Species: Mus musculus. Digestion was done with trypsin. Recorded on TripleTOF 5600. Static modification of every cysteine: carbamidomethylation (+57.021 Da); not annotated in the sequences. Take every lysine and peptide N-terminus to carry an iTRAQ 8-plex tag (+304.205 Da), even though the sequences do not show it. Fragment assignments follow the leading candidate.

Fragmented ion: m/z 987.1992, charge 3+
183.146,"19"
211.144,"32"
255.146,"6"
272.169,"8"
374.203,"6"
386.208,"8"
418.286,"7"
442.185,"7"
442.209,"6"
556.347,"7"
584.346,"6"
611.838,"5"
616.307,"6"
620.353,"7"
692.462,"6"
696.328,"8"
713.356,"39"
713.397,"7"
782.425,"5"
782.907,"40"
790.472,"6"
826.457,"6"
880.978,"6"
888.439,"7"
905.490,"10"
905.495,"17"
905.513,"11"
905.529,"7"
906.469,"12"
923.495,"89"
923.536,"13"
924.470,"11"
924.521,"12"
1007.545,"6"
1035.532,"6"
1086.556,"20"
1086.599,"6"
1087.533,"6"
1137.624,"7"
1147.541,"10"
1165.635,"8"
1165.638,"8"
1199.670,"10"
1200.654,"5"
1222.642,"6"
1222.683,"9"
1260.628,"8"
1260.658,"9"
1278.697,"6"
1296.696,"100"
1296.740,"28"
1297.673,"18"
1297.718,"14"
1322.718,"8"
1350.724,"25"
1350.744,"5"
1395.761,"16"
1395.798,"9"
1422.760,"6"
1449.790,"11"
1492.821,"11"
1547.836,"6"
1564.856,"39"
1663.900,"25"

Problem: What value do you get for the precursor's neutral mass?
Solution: Neutral mass = 3 × (m/z − 1.00728) = 2958.576 Da.

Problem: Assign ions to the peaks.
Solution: y2 +PR (272.17); y3 +N (386.21); y5 +TE (616.31); y6 +P (713.36); y7 +L (826.46); y8 +P (923.50); y9 +Y (1086.56); y11 +PL (1296.70); y12 +V (1395.76); b4 (790.47); b5 +D (905.50); b7 +FL (1165.64); b8 +G (1222.68); b8(2+) (611.84); b9 +Q (1350.72); b10 +V (1449.79); b11 +D (1564.86); b11(2+) (782.91); b12 +V (1663.90); b13(2+) +P (880.98); y2-NH3 (255.15); y6-NH3 (696.33); y8-H2O (905.49); y8-NH3 (906.47); y11-H2O (1278.70); b6-NH3 (1035.53); int PL (211.14); int PLYPL (584.35)

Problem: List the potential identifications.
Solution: LTRDDFLGQVDVPLYPLPTENPR
Estimated confidence: secure
Competing matches: none

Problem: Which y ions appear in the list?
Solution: y2, y3, y5, y6, y7, y8, y9, y11 and y12.

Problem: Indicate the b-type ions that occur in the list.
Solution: b4, b5, b7, b8, b9, b10, b11, b12 and b13.

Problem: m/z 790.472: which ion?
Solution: The signal at m/z 790.472 is annotated b4: the first 4 residues (LTRD), charge 1+.

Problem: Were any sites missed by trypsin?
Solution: 1, namely after R3.